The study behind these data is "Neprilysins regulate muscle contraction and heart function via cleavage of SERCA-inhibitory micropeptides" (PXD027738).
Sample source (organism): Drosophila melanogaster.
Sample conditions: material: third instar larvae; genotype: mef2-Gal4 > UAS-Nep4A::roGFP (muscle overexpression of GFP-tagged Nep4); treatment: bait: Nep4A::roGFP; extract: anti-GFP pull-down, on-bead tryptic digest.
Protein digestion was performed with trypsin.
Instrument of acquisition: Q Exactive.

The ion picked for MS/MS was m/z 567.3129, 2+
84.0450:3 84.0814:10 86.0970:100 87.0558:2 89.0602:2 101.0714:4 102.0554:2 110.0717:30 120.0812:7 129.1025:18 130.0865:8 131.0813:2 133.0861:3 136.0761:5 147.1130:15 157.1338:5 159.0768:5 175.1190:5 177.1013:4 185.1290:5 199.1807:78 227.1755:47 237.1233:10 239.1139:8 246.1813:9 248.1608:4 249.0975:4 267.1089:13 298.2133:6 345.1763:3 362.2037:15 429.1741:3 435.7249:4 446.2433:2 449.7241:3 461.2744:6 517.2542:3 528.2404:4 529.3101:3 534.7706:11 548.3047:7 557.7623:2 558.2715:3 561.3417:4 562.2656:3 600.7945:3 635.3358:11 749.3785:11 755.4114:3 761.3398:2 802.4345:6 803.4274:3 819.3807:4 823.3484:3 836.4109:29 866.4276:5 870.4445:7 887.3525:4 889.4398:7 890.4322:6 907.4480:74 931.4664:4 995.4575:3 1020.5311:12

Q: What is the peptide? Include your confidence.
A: ILASNSSVNTK
Conf.: almost certain

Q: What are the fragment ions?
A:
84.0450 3 unassigned
84.0814 10 immonium K-NH3
86.0970 100 immonium L/I
87.0558 2 immonium N
89.0602 2 unassigned
101.0714 4 unassigned
102.0554 2 unassigned
110.0717 30 unassigned
120.0812 7 unassigned
129.1025 18 y1-H2O
130.0865 8 y1-NH3
131.0813 2 int AS-CO
133.0861 3 unassigned
136.0761 5 unassigned
147.1130 15 y1
157.1338 5 int LA-CO
159.0768 5 int AS
175.1190 5 unassigned
177.1013 4 unassigned
185.1290 5 int LA
199.1807 78 a2
227.1755 47 b2
237.1233 10 unassigned
239.1139 8 unassigned
246.1813 9 unassigned
248.1608 4 y2
249.0975 4 unassigned
267.1089 13 unassigned
298.2133 6 b3
345.1763 3 y3-NH3
362.2037 15 y3
429.1741 3 unassigned
435.7249 4 unassigned
446.2433 2 unassigned
449.7241 3 unassigned
461.2744 6 y4
517.2542 3 unassigned
528.2404 4 unassigned
529.3101 3 unassigned
534.7706 11 unassigned
548.3047 7 y5
557.7623 2 unassigned
558.2715 3 unassigned
561.3417 4 unassigned
562.2656 3 unassigned
600.7945 3 unassigned
635.3358 11 y6
749.3785 11 y7
755.4114 3 unassigned
761.3398 2 unassigned
802.4345 6 unassigned
803.4274 3 unassigned
819.3807 4 y8-NH3
823.3484 3 unassigned
836.4109 29 y8
866.4276 5 unassigned
870.4445 7 unassigned
887.3525 4 unassigned
889.4398 7 y9-H2O
890.4322 6 unassigned
907.4480 74 y9
931.4664 4 unassigned
995.4575 3 unassigned
1020.5311 12 y10

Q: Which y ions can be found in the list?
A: y1, y2, y3, y4, y5, y6, y7, y8, y9 and y10.

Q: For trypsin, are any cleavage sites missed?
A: Missed sites: 0.

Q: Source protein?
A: FI19420p1 (Dmel\CG1737, Q9VZ00), residues 559 to 569 (not unique: other genes encoding it, 1).

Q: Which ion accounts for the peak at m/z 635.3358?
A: m/z 635.3358 is y6: the last 6 residues (SSVNTK), charge 1+.